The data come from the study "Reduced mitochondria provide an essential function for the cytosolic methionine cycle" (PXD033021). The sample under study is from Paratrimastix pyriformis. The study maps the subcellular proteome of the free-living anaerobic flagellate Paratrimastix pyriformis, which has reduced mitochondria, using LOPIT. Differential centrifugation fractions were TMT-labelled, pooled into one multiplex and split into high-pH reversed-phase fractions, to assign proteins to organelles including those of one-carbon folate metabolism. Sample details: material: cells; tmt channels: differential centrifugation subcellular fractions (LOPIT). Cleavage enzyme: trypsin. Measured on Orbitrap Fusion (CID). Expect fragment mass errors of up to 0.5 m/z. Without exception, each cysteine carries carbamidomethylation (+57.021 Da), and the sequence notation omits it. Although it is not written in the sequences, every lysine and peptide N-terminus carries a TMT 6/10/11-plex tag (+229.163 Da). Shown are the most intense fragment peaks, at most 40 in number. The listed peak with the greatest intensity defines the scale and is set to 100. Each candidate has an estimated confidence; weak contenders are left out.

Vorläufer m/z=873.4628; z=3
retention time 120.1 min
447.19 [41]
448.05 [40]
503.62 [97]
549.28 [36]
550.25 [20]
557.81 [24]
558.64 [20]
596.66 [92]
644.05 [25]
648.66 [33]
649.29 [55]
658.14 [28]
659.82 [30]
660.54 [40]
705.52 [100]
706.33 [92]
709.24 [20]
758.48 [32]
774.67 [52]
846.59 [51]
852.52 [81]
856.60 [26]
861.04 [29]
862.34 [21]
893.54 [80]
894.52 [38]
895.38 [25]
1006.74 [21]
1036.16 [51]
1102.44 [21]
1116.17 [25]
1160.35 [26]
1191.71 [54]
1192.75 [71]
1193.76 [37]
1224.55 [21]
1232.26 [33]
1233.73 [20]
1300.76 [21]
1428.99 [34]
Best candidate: NICSEPALVTLPSNPPCYK
Assignment confidence: 60%
Close rivals: -
Observed mass: 2617.367 Da
Peak labels: 1191.71: y8 | 557.81: b8++ | 658.14: b10++ +VT | 644.05: y9-H2O++ | 705.52: b11-H2O++ | 893.54: y5 or y14++